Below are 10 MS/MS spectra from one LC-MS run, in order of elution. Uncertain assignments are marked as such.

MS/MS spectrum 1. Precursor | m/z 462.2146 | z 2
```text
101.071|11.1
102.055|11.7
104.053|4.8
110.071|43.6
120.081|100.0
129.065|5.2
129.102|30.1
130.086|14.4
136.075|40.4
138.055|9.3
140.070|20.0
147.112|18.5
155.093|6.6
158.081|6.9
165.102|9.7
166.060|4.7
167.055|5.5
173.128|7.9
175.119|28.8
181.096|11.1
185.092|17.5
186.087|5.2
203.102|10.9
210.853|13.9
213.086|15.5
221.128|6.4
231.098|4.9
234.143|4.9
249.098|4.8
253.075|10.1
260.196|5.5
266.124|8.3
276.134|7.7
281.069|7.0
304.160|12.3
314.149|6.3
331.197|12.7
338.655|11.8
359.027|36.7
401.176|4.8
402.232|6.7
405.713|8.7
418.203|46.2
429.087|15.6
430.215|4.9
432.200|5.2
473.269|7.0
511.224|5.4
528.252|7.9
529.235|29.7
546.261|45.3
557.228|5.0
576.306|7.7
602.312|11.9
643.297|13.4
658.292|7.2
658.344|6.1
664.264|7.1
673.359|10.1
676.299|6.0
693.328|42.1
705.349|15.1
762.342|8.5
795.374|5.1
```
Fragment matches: y1 175.119, y2 304.160, y3 418.203, y4 546.261, y5 693.328, b2 231.098, y3-NH3 401.176, y4-H2O 528.252, y4-NH3 529.235, y5-NH3 676.299, y5-NH3++ 338.655, b2-H2O 213.086, a1 102.055, a2 203.102, internal-FQ 276.134, immonium Q 101.071, immonium F 120.081
Possible peptides:
- ETFQNER | 90%
Probable co-eluting peptide: YC[Carbamidomethyl]EAAPSK (2+, m/z 463.21): y1 147.112, y2 234.143, y3 331.197, y4 402.232, y5 473.269, y6 602.312, y7 762.342

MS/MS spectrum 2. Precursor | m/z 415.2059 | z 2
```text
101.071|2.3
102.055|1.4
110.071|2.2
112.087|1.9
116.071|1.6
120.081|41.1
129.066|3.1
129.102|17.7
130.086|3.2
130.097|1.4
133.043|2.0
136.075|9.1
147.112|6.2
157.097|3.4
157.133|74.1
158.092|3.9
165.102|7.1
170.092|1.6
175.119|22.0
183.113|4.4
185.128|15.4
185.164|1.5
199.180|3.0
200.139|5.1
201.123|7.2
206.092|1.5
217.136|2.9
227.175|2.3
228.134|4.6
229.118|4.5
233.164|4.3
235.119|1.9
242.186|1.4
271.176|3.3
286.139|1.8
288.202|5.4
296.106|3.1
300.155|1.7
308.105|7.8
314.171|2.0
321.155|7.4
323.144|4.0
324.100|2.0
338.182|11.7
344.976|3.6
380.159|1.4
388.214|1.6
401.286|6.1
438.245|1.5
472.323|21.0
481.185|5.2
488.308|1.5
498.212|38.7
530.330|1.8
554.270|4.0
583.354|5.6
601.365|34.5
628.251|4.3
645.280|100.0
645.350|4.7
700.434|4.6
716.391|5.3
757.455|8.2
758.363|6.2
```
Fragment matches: none made
Possible peptides: no peptide assigned

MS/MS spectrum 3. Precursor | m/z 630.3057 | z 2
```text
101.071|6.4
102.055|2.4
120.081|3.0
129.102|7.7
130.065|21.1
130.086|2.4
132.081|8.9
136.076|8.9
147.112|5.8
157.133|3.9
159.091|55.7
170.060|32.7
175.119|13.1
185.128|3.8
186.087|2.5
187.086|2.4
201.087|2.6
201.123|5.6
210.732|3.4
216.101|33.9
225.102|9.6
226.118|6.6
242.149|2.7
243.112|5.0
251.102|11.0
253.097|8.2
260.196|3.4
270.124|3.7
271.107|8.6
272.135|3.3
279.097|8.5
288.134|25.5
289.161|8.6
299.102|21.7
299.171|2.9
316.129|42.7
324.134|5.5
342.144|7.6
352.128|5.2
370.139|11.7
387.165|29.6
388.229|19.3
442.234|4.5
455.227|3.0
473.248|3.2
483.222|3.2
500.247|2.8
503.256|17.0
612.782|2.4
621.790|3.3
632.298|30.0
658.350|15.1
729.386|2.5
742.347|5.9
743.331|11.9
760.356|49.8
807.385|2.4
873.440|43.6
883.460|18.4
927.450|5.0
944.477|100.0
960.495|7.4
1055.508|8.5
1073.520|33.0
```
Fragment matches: none made
Possible peptides: not identified

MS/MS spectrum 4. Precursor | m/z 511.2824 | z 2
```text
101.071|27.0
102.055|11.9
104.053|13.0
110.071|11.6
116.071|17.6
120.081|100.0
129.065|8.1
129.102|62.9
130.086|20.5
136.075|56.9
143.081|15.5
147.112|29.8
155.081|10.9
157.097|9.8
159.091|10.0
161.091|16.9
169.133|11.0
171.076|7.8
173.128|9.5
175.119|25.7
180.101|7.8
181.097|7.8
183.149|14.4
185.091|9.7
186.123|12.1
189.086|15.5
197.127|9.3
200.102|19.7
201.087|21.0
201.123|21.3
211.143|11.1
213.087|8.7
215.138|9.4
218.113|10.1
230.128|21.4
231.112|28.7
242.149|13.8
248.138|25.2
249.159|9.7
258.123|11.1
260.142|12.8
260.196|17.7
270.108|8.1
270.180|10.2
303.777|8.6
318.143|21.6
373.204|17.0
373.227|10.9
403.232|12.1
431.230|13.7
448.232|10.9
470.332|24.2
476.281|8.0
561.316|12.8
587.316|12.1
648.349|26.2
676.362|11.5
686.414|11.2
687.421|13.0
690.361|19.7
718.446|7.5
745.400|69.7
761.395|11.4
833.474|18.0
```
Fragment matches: y1 147.112, y2 260.196, y4 470.332, y6 718.446, y7 833.474, b2 189.086, y1-H2O 129.102, y1-NH3 130.086, b2-H2O 171.076, a2 161.091, immonium F 120.081
Possible peptides:
- STDTFPLLK | 85%

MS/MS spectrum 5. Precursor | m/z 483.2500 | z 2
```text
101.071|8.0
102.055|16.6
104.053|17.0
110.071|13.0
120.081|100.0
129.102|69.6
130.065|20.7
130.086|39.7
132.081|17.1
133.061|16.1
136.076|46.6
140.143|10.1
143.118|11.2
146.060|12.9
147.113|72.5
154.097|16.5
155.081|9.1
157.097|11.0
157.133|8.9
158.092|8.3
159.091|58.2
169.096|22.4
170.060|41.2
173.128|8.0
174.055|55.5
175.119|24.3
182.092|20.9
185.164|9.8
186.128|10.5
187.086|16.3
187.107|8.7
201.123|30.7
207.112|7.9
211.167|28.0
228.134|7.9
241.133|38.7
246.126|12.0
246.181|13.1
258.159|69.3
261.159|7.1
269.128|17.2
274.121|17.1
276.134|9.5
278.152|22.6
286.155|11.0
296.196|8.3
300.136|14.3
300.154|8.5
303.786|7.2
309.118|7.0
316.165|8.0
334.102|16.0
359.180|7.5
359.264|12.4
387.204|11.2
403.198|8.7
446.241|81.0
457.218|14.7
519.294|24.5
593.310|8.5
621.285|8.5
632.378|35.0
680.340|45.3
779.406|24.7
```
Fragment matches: none made
Possible peptides: unidentified

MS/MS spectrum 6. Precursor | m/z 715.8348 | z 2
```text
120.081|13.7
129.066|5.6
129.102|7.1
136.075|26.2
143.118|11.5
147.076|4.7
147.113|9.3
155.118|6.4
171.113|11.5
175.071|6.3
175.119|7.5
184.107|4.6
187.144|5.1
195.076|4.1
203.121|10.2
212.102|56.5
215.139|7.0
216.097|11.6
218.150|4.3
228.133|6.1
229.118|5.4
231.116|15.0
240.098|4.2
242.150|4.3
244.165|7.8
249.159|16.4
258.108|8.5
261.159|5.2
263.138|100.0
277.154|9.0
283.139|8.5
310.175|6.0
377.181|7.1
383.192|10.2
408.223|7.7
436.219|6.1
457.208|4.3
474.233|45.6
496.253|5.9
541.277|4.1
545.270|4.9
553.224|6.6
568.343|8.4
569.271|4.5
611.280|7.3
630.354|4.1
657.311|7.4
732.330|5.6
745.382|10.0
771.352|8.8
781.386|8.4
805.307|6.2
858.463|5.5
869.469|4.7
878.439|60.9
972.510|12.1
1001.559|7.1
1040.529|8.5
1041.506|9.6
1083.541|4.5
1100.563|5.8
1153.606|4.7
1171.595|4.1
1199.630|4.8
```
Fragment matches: none made
Possible peptides: unidentified

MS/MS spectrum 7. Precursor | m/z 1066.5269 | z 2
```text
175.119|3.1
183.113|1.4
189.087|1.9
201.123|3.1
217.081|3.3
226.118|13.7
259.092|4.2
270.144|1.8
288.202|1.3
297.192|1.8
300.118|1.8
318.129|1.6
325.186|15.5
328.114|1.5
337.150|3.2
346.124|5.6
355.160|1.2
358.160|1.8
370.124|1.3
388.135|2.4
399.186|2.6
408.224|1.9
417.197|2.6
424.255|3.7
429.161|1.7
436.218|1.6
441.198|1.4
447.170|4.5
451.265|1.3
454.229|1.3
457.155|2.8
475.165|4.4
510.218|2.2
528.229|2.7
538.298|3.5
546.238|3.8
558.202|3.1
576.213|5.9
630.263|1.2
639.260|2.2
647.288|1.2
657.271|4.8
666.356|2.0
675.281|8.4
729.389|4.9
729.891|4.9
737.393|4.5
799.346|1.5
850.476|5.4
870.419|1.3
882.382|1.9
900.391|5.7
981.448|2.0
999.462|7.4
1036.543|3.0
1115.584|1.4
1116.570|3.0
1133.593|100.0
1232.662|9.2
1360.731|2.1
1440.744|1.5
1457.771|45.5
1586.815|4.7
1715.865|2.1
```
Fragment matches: none made
Possible peptides: not identified

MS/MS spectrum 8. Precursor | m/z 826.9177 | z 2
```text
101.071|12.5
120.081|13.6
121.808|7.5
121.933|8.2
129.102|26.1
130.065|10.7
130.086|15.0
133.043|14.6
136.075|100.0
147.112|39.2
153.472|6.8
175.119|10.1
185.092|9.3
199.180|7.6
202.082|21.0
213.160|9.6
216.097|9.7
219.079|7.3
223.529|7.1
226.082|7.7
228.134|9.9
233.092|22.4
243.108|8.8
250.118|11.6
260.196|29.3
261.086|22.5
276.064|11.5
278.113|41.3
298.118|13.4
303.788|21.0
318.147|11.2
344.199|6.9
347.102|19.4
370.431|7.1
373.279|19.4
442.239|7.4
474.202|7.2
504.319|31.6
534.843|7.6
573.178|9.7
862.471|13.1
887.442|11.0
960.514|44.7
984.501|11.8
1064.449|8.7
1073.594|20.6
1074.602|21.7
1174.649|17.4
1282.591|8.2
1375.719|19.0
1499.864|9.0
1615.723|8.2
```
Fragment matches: none made
Possible peptides: no confident match

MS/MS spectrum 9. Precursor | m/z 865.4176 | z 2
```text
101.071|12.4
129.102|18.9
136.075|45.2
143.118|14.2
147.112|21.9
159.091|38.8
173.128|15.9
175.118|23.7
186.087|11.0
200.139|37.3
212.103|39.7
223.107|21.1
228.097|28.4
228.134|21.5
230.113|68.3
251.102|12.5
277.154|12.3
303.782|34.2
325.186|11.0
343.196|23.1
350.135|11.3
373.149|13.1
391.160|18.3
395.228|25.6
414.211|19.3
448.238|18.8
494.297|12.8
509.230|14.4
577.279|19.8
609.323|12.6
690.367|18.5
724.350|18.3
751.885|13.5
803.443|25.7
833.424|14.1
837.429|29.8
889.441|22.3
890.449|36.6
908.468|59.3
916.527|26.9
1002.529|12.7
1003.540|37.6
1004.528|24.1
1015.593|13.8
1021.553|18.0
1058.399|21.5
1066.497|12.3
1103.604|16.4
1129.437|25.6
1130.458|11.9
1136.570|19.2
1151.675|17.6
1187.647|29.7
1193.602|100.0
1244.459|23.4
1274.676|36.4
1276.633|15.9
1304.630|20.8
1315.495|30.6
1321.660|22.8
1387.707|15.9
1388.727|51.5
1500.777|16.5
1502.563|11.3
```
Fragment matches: none made
Possible peptides: unknown

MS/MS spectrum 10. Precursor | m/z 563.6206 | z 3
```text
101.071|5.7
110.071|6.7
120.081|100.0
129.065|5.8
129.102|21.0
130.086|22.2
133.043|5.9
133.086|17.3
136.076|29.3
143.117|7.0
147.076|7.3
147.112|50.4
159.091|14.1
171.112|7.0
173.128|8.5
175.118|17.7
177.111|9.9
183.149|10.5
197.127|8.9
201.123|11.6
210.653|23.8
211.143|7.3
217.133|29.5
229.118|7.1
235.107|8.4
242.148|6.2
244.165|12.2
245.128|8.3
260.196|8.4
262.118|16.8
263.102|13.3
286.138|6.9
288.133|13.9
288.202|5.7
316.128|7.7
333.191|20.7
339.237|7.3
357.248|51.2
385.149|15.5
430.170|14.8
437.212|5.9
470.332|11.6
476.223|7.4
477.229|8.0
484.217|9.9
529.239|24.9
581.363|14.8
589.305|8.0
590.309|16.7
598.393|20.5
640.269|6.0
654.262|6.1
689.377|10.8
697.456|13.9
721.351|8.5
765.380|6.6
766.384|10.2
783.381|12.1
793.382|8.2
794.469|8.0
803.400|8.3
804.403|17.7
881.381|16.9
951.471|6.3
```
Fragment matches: none made
Possible peptides: unassigned

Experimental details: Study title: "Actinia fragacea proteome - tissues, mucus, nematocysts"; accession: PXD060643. Sample from Actinia fragacea. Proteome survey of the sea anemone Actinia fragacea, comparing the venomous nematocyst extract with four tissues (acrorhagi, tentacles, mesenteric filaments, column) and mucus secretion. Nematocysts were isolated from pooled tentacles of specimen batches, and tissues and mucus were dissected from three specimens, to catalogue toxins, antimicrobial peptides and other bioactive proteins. Sample details: material: nematocysts; extract: SDT buffer protein extract, trypsin digest. Enzyme: trypsin. Acquisition instrument: Q Exactive HF.